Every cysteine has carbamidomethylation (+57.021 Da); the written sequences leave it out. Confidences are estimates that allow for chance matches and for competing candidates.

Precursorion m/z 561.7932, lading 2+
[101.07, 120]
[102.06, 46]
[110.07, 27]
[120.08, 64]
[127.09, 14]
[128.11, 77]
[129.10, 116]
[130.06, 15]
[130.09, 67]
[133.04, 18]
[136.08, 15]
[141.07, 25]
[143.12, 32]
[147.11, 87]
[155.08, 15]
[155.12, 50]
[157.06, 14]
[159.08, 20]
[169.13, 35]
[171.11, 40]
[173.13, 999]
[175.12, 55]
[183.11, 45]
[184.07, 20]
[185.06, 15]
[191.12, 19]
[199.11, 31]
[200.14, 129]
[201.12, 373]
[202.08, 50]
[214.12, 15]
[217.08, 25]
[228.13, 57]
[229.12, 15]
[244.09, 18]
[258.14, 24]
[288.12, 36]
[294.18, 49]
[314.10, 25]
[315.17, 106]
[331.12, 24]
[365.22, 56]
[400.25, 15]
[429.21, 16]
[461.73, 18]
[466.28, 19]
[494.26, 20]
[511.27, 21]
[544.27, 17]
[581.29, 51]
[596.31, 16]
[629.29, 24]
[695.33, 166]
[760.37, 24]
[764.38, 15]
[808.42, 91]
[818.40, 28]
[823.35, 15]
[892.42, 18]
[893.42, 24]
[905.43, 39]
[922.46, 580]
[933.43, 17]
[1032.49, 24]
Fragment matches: 102.06 imm E, 120.08 imm F, 129.10 y1-H2O, 130.09 y1-NH3, 147.11 y1, 173.13 a2, 183.11 b2-H2O, 184.07 internal NS-H2O, 200.14 internal NI-CO, 201.12 b2, 202.08 internal NS, 214.12 internal VN, 217.08 internal SE, 228.13 internal NI, 288.12 internal SEA, 294.18 y2, 315.17 b3, 331.12 internal NSE, 365.22 y3, 429.21 internal NINS, 461.73 y8++, 494.26 y4, 511.27 y9++, 581.29 y5, 695.33 y6, 808.42 y7, 905.43 y8-NH3, 922.46 y8
Proposed sequence: TVNINSEAFK
Certainty: 0.99
Calculated monoisotopic mass: 1121.5717 Da
Bond coverage: 9 of 9

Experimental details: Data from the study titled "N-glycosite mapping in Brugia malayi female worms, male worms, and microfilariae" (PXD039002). Organism(s): Brugia malayi. Recorded for this sample: material: whole worms; time: adult male; treatment: PNGase F deglycosylation in 18O water; extract: total tryptic peptides (no enrichment). Cleavage enzyme: trypsin. The experiment used Q Exactive as its mass spectrometer.